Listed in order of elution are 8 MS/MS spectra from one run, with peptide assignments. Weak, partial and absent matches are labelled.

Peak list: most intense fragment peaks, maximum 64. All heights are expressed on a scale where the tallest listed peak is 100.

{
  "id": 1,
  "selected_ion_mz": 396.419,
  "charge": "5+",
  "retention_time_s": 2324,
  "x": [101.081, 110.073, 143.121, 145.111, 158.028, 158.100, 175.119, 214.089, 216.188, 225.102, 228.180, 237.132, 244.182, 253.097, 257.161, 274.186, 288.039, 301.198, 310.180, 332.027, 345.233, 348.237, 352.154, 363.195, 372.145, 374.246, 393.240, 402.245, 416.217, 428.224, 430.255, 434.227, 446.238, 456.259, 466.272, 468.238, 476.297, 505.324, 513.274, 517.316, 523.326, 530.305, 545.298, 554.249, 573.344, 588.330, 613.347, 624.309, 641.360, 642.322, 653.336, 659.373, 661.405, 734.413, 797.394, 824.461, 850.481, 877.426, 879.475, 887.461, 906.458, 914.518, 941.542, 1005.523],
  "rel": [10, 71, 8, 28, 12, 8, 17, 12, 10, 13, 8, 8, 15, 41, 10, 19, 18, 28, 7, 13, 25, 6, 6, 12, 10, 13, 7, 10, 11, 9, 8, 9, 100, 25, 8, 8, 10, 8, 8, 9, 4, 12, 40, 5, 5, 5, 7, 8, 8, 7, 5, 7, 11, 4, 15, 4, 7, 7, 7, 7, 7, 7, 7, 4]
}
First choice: [iTRAQ4plex]-VSDVHDHLK[iTRAQ4plex]EGQAVR (confidence 99%)
Mods: an iTRAQ 4-plex tag on the N-terminus and an iTRAQ 4-plex tag on K9 | Molecular formula: C79[13C]6H140N26[15N]2O26 | Cleavages seen: 8 of 14
Marked peaks: 175.119 [y1+], 274.186 [y2+], 530.305 [y5+], 466.272 [y7++], 244.182 [b1+], 446.238 [b3+], 545.298 [b4+], 797.394 [b6+], 257.161 [y2-NH3+], 456.259 [y4-NH3+], 513.274 [y5-NH3+], 642.322 [y6-NH3+], 914.518 [y7-NH3+], 428.224 [b3-H2O+], 402.245 [internal K[iTRAQ4plex]E], 110.073 [imm H], 145.111 [whole tag]

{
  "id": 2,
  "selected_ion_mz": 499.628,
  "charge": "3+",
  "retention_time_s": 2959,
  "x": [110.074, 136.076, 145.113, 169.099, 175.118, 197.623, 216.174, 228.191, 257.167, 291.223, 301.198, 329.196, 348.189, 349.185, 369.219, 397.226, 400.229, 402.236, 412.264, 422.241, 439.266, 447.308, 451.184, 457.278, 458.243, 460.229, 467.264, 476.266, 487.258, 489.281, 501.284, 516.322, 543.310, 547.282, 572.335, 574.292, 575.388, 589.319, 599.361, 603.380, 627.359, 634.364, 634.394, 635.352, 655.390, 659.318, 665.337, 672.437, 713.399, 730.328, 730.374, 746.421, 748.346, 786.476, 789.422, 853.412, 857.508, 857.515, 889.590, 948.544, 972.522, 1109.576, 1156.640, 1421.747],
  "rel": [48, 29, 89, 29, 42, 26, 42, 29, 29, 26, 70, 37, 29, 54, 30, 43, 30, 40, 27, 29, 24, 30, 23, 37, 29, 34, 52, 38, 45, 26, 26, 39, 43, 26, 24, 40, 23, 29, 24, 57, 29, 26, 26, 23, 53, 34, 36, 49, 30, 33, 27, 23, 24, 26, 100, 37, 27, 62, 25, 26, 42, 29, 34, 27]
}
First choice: [iTRAQ4plex]-VPALDANPQK[iTRAQ4plex]R (confidence 99%)
Mods: an iTRAQ 4-plex tag on the N-terminus and an iTRAQ 4-plex tag on K10 | Molecular formula: C60[13C]6H113N19[15N]2O18 | Cleavages seen: 9 of 10
Marked peaks: 175.118 [y1+], 447.308 [y2+], 672.437 [y4+], 786.476 [y5+], 857.508 [y6+], 972.522 [y7+], 543.310 [y8++], 1156.640 [y9+], 627.359 [y10++], 412.264 [b3+], 655.390 [y4-NH3+]

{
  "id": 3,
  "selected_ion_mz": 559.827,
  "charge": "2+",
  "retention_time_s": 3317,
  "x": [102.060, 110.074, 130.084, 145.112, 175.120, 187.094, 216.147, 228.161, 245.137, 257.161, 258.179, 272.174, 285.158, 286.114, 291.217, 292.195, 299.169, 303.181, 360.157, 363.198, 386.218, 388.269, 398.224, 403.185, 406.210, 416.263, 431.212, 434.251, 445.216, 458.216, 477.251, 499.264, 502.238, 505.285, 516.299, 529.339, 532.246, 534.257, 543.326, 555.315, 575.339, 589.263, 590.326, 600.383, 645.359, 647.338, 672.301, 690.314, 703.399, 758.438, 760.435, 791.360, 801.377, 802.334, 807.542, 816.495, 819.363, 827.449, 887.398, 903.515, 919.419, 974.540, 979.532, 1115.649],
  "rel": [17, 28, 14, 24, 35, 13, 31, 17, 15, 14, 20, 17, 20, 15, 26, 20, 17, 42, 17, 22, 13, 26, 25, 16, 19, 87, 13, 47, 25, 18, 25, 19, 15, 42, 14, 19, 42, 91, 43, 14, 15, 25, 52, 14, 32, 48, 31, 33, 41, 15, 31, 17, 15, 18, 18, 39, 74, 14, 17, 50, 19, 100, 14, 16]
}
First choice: [iTRAQ4plex]-ASLIATGSVR (confidence 99%)
Mods: an iTRAQ 4-plex tag on the N-terminus | Molecular formula: C45[13C]3H87N14[15N]O15 | Cleavages seen: 7 of 9
Marked peaks: 175.120 [y1+], 590.326 [y6+], 703.399 [y7+], 816.495 [y8+], 903.515 [y9+], 216.147 [b1+], 303.181 [b2+], 416.263 [b3+], 529.339 [b4+], 600.383 [b5+], 758.438 [b7+], 257.161 [y2-NH3+], 388.269 [a3+]
Apparently also in the isolation window: [iTRAQ4plex]-ASNDGTEVIIGGASSR, 3+, precursor 559.96. Ions: 532.246 [b4+], 690.314 [b6+], 760.435 [y8+], 819.363 [b7+]

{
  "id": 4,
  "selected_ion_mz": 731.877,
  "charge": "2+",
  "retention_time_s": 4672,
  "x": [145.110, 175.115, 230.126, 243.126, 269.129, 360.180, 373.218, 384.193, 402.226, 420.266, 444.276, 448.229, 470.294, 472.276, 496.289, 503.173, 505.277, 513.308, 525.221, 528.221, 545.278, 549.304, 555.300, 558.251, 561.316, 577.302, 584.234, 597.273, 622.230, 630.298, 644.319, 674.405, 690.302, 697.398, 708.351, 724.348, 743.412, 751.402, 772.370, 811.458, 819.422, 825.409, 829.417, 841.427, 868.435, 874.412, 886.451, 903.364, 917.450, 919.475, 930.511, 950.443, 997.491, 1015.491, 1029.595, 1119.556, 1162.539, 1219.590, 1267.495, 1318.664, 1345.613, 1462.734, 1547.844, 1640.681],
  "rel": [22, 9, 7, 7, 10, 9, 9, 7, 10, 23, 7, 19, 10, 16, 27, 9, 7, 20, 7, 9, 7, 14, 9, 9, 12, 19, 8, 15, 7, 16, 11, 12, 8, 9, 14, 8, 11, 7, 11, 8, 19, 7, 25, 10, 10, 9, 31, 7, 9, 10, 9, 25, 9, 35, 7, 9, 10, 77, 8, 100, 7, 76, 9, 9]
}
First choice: [iTRAQ4plex]-VGFEGGQMPLQR (confidence 90%)
Mods: an iTRAQ 4-plex tag on the N-terminus | Molecular formula: C61[13C]3H103N18[15N]O18S | Cleavages seen: 8 of 11
Marked peaks: 175.115 [y1+], 513.308 [y4+], 829.417 [y7+], 886.451 [y8+], 1015.491 [y9+], 1162.539 [y10+], 1219.590 [y11+], 577.302 [b4+], 819.422 [b7+], 950.443 [b8+], 496.289 [y4-NH3+], 997.491 [y9-H2O+], 420.266 [a3+], 145.110 [whole tag]

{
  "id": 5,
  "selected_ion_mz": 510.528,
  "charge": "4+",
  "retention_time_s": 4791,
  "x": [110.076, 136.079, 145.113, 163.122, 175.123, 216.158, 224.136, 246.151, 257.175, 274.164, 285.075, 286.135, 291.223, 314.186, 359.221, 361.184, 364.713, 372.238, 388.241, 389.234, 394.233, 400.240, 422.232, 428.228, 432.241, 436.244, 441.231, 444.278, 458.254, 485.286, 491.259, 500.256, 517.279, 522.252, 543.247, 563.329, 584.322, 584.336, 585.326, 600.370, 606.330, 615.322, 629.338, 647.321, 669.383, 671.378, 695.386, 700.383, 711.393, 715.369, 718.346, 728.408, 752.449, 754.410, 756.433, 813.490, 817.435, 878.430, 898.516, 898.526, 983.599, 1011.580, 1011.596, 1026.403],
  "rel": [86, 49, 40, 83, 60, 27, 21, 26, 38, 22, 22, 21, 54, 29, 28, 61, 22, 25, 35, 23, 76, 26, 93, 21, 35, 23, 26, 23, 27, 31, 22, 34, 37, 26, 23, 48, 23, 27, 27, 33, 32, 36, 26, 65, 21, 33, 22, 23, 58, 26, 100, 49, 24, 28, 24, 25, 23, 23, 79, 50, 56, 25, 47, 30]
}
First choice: [iTRAQ4plex]-AIRDAGLGLNPVAGSDNVR (confidence 90%)
Mods: an iTRAQ 4-plex tag on the N-terminus | Molecular formula: C83[13C]3H147N28[15N]O28 | Cleavages seen: 7 of 18
Marked peaks: 647.321 [y6+], 718.346 [y7+], 600.370 [b4+], 728.408 [b6+], 364.713 [b6++], 898.526 [b8+], 1011.596 [b9+], 563.329 [b10++], 711.393 [b6-NH3+], 817.435 [b16-H2O++]

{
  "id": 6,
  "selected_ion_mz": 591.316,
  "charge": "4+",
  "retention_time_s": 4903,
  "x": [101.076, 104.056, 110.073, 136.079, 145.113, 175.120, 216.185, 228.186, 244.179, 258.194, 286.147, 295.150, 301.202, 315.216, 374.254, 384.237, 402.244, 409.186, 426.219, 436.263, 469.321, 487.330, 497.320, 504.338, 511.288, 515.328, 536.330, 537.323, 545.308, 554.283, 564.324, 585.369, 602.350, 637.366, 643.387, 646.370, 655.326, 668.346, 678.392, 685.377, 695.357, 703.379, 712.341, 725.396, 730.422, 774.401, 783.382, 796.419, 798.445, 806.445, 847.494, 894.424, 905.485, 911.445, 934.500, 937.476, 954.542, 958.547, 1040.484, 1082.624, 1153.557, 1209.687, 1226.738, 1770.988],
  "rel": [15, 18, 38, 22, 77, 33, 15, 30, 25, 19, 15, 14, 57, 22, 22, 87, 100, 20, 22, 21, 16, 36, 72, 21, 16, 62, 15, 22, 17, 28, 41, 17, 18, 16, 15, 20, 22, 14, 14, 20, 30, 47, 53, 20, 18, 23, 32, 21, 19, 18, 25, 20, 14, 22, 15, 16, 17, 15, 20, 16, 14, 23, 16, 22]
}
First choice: [iTRAQ4plex]-VASLMGAYK[iTRAQ4plex]IEQAGTQNHR (confidence 99%)
Mods: an iTRAQ 4-plex tag on the N-terminus and an iTRAQ 4-plex tag on K9 | Molecular formula: C96[13C]6H168N30[15N]2O30S | Cleavages seen: 16 of 18
Marked peaks: 175.120 [y1+], 426.219 [y3+], 554.283 [y4+], 655.326 [y5+], 712.341 [y6+], 783.382 [y7+], 911.445 [y8+], 1040.484 [y9+], 1153.557 [y10+], 244.179 [b1+], 315.216 [b2+], 402.244 [b3+], 515.328 [b4+], 646.370 [b5+], 703.379 [b6+], 937.476 [b8+], 1209.687 [b9+], 295.150 [y2-NH3+], 409.186 [y3-NH3+], 894.424 [y8-NH3+], 384.237 [b3-H2O+], 497.320 [b4-H2O+], 685.377 [b6-H2O+], 216.185 [a1+], 374.254 [a3+], 436.263 [internal YK[iTRAQ4plex]], 564.324 [internal GAYK[iTRAQ4plex]], 643.387 [internal K[iTRAQ4plex]IEQ], 678.392 [internal YK[iTRAQ4plex]IE], 110.073 [imm H]

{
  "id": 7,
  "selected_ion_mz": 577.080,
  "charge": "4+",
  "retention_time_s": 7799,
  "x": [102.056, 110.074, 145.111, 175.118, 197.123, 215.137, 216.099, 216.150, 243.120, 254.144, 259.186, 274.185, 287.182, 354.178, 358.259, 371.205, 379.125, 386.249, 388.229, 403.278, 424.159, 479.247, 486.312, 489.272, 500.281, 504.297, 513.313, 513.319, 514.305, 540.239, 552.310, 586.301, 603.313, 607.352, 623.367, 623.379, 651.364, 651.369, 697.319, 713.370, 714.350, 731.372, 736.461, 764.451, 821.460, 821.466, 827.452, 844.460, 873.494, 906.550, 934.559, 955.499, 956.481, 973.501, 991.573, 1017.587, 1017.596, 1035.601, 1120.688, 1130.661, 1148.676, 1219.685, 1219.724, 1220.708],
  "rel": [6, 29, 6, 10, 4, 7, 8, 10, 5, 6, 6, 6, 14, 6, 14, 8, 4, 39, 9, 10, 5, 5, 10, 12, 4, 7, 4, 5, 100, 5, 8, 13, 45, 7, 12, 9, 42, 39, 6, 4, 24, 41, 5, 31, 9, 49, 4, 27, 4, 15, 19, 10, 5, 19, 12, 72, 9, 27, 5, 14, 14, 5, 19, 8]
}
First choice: [iTRAQ4plex]-AAVQHLGLTLAIELQNTNVR (confidence 99%)
Mods: an iTRAQ 4-plex tag on the N-terminus | Molecular formula: C98[13C]3H173N30[15N]O30 | Cleavages seen: 19 of 19
Marked peaks: 175.118 [y1+], 274.185 [y2+], 388.229 [y3+], 489.272 [y4+], 603.313 [y5+], 731.372 [y6+], 844.460 [y7+], 973.501 [y8+], 216.150 [b1+], 287.182 [b2+], 386.249 [b3+], 514.305 [b4+], 651.369 [b5+], 764.451 [b6+], 821.466 [b7+], 934.559 [b8+], 1035.601 [b9+], 1148.676 [b10+], 1219.724 [b11+], 371.205 [y3-NH3+], 586.301 [y5-NH3+], 713.370 [y6-H2O+], 714.350 [y6-NH3+], 955.499 [y8-H2O+], 956.481 [y8-NH3+], 1017.596 [b9-H2O+], 1130.661 [b10-H2O+], 259.186 [a2+], 358.259 [a3+], 486.312 [a4+], 623.367 [a5+], 1120.688 [a10+], 215.137 [internal LT], 216.099 [internal NT], 102.056 [imm E], 110.074 [imm H]

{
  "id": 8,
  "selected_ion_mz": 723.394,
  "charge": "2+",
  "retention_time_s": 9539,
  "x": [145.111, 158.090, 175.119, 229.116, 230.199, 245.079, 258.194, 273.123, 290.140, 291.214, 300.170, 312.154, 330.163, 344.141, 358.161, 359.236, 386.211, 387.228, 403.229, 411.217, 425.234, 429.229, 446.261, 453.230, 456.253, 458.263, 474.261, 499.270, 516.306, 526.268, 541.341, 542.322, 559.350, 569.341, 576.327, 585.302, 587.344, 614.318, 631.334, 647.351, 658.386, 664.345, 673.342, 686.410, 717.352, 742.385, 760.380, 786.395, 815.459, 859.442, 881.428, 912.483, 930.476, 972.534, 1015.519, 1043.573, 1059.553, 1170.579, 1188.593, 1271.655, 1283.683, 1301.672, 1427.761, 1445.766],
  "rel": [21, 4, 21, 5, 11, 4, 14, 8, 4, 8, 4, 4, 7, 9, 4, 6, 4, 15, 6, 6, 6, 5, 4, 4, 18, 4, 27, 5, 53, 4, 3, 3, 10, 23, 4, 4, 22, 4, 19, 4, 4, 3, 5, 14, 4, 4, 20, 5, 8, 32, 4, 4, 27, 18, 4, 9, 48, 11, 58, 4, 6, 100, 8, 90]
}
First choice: [iTRAQ4plex]-LESLVEDLIDR (confidence 50%); or [iTRAQ4plex]-LESLVEDIIDR (confidence 50%)
Marked peaks for the leading candidate: 175.119 [y1+], 290.140 [y2+], 403.229 [y3+], 516.306 [y4+], 631.334 [y5+], 760.380 [y6+], 859.442 [y7+], 972.534 [y8+], 1059.553 [y9+], 1188.593 [y10+], 258.194 [b1+], 387.228 [b2+], 474.261 [b3+], 587.344 [b4+], 686.410 [b5+], 815.459 [b6+], 930.476 [b7+], 1043.573 [b8+], 1271.655 [b10+], 158.090 [y1-NH3+], 273.123 [y2-NH3+], 614.318 [y5-NH3+], 1170.579 [y10-H2O+], 456.253 [b3-H2O+], 569.341 [b4-H2O+], 912.483 [b7-H2O+], 230.199 [a1+], 359.236 [a2+], 446.261 [a3+], 559.350 [a4+], 229.116 [internal VE], 312.154 [internal ESL-H2O], 330.163 [internal ESL], 344.141 [internal VED], 429.229 [internal ESLV]

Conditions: The sample was obtained from Acidithiobacillus ferrooxidans ATCC 53993. Proteins were cut into peptides with trypsin. Acquisition instrument: TripleTOF 5600.